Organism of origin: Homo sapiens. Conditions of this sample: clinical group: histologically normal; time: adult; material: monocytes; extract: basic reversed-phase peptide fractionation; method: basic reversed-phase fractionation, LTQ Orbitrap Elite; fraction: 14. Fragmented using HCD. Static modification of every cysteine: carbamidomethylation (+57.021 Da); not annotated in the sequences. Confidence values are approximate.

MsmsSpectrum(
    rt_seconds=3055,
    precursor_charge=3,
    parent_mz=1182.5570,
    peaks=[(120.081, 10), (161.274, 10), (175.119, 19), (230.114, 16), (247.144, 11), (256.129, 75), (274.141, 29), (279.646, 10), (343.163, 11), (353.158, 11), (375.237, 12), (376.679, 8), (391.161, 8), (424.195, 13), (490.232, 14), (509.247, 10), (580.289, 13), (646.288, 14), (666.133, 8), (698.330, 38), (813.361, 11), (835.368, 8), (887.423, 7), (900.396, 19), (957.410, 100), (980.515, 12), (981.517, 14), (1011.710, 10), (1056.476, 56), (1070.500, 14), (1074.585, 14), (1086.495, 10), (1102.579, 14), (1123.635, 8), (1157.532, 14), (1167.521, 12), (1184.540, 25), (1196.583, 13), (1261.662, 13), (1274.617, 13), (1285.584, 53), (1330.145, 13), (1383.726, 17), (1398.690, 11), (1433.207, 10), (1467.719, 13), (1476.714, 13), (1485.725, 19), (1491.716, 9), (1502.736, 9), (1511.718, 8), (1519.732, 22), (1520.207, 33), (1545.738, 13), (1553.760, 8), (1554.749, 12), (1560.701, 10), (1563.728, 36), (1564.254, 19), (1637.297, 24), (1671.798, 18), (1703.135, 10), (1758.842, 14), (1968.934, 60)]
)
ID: SSVFSSSSTQGVTNHAPLSGESLTQVGSDCYTVR
Confidence in the match: 0.99
Alternatives: none close
Elemental formula: C147H233N43O57S
Mass error: +3.3 ppm
Bond coverage: 17 of 33
From protein: Oxysterol-binding protein-related protein 11 (OSBPL11, Q9BXB4)
Position in protein: 470-503
Taxon: Homo sapiens
Residues the ladder does not order: S1-V3, F4-S5, S6-Q10, G11-V12, T13-A16, P17-S19, G20-E21, C30-Y31, T32-V33
Peak assignments: 120.08 is imm. F; 175.12 is y1; 230.11 is internal TQ; 247.14 is internal VF; 256.13 is b3-18; 274.14 is b3; 353.16 is internal TNH; 375.24 is y3; 424.20 is internal TNHA; 490.23 is b5-18; 698.33 is y5; 813.36 is y6; 900.40 is y7; 957.41 is y8; 1056.48 is y9; 1167.52 is y10-17; 1184.54 is y10; 1196.58 is y22(2+); 1274.62 is y24(2+); 1285.58 is y11; 1330.15 is y25-17(2+); 1398.69 is y12; 1485.73 is y13; 1519.73 is y29(2+); 1560.70 is b16-17; 1671.80 is y15; 1968.93 is y18